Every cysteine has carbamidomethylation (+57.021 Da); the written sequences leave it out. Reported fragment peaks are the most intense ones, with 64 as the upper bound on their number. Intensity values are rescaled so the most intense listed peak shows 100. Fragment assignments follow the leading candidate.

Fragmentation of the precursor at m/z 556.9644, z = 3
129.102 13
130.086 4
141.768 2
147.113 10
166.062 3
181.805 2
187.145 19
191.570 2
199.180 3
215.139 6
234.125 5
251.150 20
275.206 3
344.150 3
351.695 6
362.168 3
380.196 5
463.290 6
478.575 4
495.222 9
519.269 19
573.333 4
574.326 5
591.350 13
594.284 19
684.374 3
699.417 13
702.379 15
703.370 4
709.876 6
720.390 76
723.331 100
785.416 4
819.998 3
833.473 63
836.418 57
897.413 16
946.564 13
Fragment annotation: 147.113 is y1 +K, 275.206 is y2 +K, 463.290 is y4 +ST, 591.350 is y5 +Q, 720.390 is y6 +E, 833.473 is y7 +I, 946.564 is y8 +I, 709.876 is y12²⁺, 519.269 is y13³⁺ +H, 251.150 is b2 +LH, 380.196 is b3 +E, 495.222 is b4 +D, 594.284 is b5 +V, 723.331 is b6 +E, 362.168 is b6²⁺, 836.418 is b7 +I, 129.102 is y1-H2O, 130.086 is y1-NH3, 573.333 is y5-H2O, 574.326 is y5-NH3, 702.379 is y6-H2O, 703.370 is y6-NH3, 351.695 is y6-H2O²⁺
Proposed sequence: LHEDVEIIEQSTKK
Confidence: 0.99
Intensity explained: 84%
Bond coverage: 12 of 13
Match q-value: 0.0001
From protein: RNA helicase (LOC113502214, A0A7E5WGD4)
Taxon: Trichoplusia ni
Precursor neutral mass: 1667.871 Da
Residues whose order the peaks leave open: S11-T12

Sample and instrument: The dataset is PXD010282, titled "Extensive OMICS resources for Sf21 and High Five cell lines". Organisms in this study: Spodoptera frugiperda and Trichoplusia ni. The sample: strain: High Five; material: cells; extract: tryptic peptides, high pH reversed-phase prefractionated; method: MaxQuant Andromeda peak list, HCD FTMS. The protein sample was treated with trypsin for digestion. Peaks come from MaxQuant's processed lists, in which most multiply charged fragments are given as 1+.